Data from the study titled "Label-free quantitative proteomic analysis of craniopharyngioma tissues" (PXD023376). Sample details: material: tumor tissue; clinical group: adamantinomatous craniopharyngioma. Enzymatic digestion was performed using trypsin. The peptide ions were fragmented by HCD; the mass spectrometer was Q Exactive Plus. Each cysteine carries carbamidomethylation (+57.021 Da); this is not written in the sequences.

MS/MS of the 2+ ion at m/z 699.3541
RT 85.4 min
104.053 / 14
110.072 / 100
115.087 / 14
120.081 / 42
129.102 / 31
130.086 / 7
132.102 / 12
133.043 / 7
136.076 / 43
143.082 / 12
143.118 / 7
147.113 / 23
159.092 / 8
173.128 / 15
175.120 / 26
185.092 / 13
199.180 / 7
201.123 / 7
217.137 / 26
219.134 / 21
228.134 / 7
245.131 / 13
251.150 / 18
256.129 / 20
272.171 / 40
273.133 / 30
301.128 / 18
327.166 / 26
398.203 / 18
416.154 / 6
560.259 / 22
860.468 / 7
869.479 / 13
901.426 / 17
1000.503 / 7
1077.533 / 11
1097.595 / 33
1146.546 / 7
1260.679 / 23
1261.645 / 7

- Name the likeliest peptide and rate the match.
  {"HYDLNQLLEPR": "90%"}

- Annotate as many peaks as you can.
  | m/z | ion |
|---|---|
| 175.12 | y1 +R |
| 272.17 | y2 +P |
| 869.48 | y7 |
| 1097.60 | y9 +DL |
| 1260.68 | y10 +Y |
| 301.13 | b2 +HY |
| 416.15 | b3 +D |
| 273.13 | a2 |
| 228.13 | int(LN) |
| 110.07 | immonium H |
| 136.08 | immonium Y |

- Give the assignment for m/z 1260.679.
  m/z 1260.679 is identified as y10, representing the last 10 residues (YDLNQLLEPR), charge 1+.

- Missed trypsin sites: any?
  No, none.

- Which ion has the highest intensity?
  The ion immonium H gives the peak at m/z 110.072; it corresponds to the immonium ion of histidine.